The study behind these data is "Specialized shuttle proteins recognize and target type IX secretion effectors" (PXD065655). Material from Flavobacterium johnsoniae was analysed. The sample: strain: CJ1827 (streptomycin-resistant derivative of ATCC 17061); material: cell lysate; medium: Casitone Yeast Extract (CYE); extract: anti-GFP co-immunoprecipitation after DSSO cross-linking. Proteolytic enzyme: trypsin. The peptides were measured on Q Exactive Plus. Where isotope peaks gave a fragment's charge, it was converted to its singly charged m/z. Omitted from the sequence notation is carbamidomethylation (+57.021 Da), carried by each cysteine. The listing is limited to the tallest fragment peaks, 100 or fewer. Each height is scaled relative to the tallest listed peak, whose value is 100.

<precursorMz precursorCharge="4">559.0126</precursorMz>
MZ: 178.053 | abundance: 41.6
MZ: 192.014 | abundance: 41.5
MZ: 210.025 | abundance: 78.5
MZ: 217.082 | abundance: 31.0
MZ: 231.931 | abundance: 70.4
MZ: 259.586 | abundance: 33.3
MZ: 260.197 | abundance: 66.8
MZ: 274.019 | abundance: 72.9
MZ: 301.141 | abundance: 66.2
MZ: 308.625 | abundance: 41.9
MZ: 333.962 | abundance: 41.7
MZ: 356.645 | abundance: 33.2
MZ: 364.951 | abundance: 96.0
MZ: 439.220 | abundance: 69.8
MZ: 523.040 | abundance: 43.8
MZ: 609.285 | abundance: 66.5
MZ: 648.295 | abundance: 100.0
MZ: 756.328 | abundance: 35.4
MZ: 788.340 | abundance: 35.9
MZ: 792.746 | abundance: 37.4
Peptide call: KYTESISEGEQNNDAKYEK
Conf.: 0.60
Next best: something unlisted (confidence 0.40)
Neutral mass: 2232.021 Da
Matched peaks:
y3 439.220
y11²⁺ 648.295
y13²⁺ 756.328
b5 609.285